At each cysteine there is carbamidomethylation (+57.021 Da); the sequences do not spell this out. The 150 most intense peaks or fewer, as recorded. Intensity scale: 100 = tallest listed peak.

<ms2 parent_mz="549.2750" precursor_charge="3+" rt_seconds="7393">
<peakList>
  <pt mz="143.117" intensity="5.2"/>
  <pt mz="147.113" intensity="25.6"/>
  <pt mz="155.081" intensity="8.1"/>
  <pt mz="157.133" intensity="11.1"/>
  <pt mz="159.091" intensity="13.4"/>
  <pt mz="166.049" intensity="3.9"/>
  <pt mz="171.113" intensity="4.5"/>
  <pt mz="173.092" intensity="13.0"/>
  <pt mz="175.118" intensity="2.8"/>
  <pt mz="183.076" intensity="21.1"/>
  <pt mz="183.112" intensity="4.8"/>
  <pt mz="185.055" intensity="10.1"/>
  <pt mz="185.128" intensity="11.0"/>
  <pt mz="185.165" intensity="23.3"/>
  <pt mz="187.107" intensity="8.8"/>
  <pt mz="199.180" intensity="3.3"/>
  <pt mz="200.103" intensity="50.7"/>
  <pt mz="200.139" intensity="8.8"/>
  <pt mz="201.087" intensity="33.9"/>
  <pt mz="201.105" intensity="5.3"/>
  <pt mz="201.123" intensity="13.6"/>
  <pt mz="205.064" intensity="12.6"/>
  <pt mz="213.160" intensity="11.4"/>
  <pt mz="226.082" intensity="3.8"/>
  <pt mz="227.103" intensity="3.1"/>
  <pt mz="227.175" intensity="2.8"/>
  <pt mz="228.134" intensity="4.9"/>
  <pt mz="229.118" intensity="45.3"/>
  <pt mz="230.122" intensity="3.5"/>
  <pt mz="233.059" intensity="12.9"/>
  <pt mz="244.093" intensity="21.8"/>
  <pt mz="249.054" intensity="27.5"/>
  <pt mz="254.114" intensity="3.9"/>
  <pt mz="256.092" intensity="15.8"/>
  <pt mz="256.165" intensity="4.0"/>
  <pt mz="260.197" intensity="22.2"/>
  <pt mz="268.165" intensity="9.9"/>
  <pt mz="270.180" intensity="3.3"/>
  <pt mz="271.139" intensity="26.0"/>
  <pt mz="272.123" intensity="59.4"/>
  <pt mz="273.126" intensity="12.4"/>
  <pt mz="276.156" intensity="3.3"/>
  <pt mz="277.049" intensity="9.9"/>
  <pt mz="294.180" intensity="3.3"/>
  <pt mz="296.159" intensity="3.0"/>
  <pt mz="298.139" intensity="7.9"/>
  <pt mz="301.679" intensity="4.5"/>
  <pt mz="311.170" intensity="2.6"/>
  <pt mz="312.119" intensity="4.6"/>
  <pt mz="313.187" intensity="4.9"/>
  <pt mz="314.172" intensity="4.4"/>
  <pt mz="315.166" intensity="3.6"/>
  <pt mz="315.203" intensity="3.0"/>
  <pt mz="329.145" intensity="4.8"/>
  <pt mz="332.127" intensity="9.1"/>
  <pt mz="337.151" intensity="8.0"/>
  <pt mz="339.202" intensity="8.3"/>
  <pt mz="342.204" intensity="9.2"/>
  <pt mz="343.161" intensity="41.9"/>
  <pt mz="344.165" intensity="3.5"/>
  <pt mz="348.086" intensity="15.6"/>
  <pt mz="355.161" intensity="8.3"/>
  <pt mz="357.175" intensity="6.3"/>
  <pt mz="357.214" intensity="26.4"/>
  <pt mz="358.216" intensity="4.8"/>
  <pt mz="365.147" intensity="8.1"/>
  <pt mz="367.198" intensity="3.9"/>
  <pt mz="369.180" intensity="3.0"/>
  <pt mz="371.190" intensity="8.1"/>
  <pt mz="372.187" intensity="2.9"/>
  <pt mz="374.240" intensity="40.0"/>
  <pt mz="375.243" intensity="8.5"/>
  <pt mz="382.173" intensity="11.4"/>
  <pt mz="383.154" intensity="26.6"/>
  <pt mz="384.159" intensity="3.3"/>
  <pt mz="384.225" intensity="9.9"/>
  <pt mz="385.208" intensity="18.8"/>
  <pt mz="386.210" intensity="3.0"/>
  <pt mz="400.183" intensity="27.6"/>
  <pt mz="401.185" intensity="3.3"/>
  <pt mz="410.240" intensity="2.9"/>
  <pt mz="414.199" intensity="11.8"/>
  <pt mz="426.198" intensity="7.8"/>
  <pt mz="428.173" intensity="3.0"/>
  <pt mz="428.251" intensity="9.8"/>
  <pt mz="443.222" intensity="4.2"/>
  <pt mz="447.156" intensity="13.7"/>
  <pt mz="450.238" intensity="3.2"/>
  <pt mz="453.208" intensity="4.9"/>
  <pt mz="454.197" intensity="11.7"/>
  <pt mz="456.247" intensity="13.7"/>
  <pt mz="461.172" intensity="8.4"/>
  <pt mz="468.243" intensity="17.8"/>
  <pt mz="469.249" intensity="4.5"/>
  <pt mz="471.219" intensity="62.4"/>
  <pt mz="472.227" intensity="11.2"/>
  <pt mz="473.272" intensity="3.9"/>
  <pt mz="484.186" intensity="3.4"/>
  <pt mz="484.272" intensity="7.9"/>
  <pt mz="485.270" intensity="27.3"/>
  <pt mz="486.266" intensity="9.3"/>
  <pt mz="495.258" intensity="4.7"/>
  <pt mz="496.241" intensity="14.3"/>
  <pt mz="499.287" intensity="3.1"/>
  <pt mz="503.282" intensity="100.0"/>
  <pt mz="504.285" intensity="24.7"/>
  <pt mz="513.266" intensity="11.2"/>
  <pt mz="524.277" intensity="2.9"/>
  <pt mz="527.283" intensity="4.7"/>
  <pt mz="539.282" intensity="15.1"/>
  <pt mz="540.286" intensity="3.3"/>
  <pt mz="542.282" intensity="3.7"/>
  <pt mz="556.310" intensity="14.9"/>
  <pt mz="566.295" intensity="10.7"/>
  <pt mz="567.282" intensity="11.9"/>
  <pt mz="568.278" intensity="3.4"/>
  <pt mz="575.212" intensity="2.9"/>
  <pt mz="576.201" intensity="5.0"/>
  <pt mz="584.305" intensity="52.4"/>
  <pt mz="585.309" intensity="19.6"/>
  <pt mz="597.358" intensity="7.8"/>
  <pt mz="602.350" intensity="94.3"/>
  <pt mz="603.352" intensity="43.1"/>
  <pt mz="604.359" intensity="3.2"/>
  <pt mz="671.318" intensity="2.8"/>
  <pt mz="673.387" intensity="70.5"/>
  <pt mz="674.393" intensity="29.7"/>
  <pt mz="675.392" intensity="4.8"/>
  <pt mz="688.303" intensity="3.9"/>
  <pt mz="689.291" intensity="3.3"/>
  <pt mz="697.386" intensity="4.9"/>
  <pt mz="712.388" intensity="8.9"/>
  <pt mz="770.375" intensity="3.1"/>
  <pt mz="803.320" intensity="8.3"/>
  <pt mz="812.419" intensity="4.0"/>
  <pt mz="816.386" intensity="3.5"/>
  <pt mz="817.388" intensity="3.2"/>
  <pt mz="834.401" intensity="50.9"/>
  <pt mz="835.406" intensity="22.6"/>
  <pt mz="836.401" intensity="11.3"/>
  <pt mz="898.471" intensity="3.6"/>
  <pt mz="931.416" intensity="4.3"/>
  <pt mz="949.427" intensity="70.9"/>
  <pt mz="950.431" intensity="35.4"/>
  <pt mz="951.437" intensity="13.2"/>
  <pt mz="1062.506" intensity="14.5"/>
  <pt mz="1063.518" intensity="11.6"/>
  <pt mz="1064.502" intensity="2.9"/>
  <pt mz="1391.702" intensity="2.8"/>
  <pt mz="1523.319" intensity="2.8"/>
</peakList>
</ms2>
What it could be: unknown
Measured neutral mass: 1644.803 Da

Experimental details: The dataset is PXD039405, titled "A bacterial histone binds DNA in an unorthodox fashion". Recorded for this sample: organism: Bdellovibrio bacteriovorus; material: cells; extract: whole cell extract; method: Q Exactive, HCD, 120 min gradient. The protease here was trypsin. Spectra were acquired by HCD fragmentation.